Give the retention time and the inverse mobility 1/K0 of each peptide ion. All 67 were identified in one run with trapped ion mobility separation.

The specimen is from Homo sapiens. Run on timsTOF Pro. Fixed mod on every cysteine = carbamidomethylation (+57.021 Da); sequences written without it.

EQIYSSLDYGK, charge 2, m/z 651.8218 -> 1/K0 0.979, RT 45.0 min
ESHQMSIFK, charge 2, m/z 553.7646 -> 1/K0 0.882, RT 30.6 min
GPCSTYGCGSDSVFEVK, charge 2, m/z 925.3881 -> 1/K0 1.114, RT 50.4 min
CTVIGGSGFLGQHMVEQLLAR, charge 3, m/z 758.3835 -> 1/K0 0.926, RT 87.2 min
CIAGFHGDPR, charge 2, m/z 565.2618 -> 1/K0 0.895, RT 26.3 min
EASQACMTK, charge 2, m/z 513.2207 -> 1/K0 0.825, RT 4.0 min
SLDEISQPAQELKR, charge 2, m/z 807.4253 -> 1/K0 1.068, RT 43.0 min
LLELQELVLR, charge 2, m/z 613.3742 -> 1/K0 0.925, RT 83.7 min
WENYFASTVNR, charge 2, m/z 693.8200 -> 1/K0 0.999, RT 55.8 min
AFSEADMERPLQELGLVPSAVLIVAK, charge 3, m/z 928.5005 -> 1/K0 1.044, RT 103.6 min
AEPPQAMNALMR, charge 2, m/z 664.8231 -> 1/K0 0.963, RT 49.8 min
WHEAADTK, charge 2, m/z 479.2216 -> 1/K0 0.818, RT 2.4 min
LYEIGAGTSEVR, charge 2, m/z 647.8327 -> 1/K0 0.956, RT 43.8 min
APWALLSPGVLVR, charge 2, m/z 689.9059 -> 1/K0 0.994, RT 88.0 min
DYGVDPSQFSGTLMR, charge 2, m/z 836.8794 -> 1/K0 1.064, RT 72.1 min
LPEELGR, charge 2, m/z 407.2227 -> 1/K0 0.799, RT 31.1 min
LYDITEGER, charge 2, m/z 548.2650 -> 1/K0 0.885, RT 39.1 min
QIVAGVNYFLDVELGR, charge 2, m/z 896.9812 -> 1/K0 1.112, RT 92.2 min
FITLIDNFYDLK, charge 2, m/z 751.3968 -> 1/K0 1.050, RT 93.5 min
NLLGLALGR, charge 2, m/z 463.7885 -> 1/K0 0.838, RT 69.0 min
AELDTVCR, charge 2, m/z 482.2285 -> 1/K0 0.830, RT 26.1 min
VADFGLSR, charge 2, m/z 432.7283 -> 1/K0 0.807, RT 44.6 min
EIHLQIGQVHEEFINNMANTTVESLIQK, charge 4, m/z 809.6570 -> 1/K0 0.915, RT 87.9 min
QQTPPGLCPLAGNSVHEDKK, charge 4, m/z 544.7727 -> 1/K0 0.847, RT 36.1 min
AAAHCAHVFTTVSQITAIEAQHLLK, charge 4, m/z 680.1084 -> 1/K0 0.982, RT 69.8 min
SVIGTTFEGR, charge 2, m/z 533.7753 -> 1/K0 0.869, RT 41.3 min
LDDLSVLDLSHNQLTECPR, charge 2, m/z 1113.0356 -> 1/K0 1.284, RT 72.0 min
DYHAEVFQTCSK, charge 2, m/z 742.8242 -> 1/K0 0.987, RT 34.8 min
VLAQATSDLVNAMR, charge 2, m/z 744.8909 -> 1/K0 1.048, RT 62.7 min
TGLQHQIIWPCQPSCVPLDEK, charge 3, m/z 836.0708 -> 1/K0 0.955, RT 65.1 min
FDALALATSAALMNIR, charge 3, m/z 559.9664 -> 1/K0 0.910, RT 100.1 min
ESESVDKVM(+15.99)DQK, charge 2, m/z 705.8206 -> 1/K0 0.976, RT 17.3 min
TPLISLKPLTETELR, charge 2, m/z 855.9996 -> 1/K0 1.177, RT 69.4 min
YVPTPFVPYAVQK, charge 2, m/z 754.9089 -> 1/K0 1.027, RT 67.5 min
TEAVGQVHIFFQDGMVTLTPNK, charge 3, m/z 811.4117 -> 1/K0 1.054, RT 79.6 min
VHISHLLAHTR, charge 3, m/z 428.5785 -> 1/K0 0.765, RT 21.7 min
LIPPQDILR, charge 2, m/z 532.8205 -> 1/K0 0.888, RT 58.5 min
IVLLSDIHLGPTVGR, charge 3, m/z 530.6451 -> 1/K0 0.808, RT 74.1 min
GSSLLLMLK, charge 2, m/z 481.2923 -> 1/K0 0.857, RT 68.5 min
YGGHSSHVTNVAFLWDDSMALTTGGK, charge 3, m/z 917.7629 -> 1/K0 1.149, RT 72.8 min
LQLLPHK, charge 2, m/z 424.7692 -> 1/K0 0.802, RT 33.1 min
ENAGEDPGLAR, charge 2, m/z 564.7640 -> 1/K0 0.863, RT 23.5 min
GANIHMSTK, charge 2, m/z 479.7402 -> 1/K0 0.822, RT 9.0 min
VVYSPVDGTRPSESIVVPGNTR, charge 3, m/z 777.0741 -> 1/K0 1.073, RT 54.2 min
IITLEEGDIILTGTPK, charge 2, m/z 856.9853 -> 1/K0 1.116, RT 79.3 min
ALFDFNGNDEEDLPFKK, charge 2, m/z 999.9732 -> 1/K0 1.182, RT 73.8 min
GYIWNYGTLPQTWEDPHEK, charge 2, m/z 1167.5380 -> 1/K0 1.230, RT 73.7 min
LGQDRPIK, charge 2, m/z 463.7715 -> 1/K0 0.818, RT 14.5 min
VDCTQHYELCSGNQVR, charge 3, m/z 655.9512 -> 1/K0 0.860, RT 32.3 min
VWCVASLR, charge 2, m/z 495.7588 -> 1/K0 0.847, RT 50.8 min
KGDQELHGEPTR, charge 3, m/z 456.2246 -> 1/K0 0.789, RT 9.4 min
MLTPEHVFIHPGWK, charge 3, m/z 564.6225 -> 1/K0 0.825, RT 55.8 min
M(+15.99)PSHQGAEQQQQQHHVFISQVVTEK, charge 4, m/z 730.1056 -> 1/K0 0.911, RT 31.6 min
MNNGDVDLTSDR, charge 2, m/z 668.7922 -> 1/K0 0.947, RT 32.0 min
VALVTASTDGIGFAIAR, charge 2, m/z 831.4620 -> 1/K0 1.098, RT 77.4 min
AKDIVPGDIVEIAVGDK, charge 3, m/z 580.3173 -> 1/K0 0.792, RT 71.7 min
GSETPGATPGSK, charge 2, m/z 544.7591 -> 1/K0 0.847, RT 13.5 min
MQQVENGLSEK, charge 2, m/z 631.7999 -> 1/K0 0.927, RT 27.7 min
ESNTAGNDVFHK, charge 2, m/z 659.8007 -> 1/K0 0.942, RT 20.8 min
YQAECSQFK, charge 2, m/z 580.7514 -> 1/K0 0.893, RT 24.6 min
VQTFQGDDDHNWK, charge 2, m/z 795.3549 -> 1/K0 1.051, RT 31.6 min
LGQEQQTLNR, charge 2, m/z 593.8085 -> 1/K0 0.891, RT 22.5 min
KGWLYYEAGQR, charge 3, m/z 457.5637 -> 1/K0 0.767, RT 41.6 min
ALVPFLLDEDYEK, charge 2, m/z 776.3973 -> 1/K0 1.057, RT 86.0 min
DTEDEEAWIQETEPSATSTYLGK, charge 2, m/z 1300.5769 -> 1/K0 1.312, RT 73.7 min
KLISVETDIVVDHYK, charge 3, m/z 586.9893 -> 1/K0 0.872, RT 52.7 min
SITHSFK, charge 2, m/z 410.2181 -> 1/K0 0.788, RT 10.6 min